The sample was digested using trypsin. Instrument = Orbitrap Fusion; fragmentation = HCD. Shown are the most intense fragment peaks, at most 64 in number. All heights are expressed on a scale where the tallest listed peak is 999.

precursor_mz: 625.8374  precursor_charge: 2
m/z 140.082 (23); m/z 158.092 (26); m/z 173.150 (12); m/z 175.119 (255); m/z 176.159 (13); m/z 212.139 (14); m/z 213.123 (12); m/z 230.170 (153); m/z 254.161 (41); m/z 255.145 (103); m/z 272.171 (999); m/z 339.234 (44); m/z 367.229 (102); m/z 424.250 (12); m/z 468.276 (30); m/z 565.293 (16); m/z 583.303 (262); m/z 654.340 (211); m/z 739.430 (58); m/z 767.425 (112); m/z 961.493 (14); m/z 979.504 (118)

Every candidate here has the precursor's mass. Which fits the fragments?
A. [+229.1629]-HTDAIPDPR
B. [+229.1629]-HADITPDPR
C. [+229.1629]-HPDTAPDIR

[+229.1629]-HTDAIPDPR, choice A. Compare the matched b and y ions: 8 for A, 5 for B and 2 for C.

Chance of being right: 0.99
What each peak is: 158.092: y(1)-NH3; 175.119: y(1); 230.170: intact tag; 254.161: y(2)-H2O; 255.145: y(2)-NH3; 272.171: y(2); 339.234: a(1); 367.229: b(1); 468.276: b(2); 565.293: b(3)-H2O; 583.303: b(3); 654.340: b(4); 739.430: a(5); 767.425: b(5); 961.493: b(7)-H2O; 979.504: b(7)